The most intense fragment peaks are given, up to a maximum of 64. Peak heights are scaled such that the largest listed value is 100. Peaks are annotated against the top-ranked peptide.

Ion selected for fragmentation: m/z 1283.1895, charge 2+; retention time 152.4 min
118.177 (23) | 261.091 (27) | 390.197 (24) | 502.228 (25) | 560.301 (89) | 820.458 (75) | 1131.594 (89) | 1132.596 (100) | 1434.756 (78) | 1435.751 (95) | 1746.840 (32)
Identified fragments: b2+ at 261.09; y3+ at 390.20; b4+ at 502.23; y5+ at 560.30; y7+ at 820.46; y10+ at 1131.59; y10+ M+1 at 1132.60; b13+ at 1434.76; b13+ M+1 at 1435.75
Best hit: EMIQLPGARPILDPVDFLGLQDK
Posterior probability: 0.90
Modified residues: none | Chemical formula: C116H189N29O34S | Theoretical neutral mass: 2564.3672 Da | Precursor mass error: -1.1 ppm | Bonds covered: 6 of 22 | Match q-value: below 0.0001 | From protein: NADPH:adrenodoxin oxidoreductase, mitochondrial (FDXR, P22570) | Organism: Homo sapiens | Neutral mass: 2564.364 Da | Order not shown by the fragments: E1-M2, I3-Q4, L5-D13, P14-D16, F17-L18, G19-L20, Q21-K23

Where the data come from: Taxon: Homo sapiens. Experimental condition: strain: U2OS; material: cells. The enzyme used for digestion was trypsin. Mass spectrometer used: Q Exactive.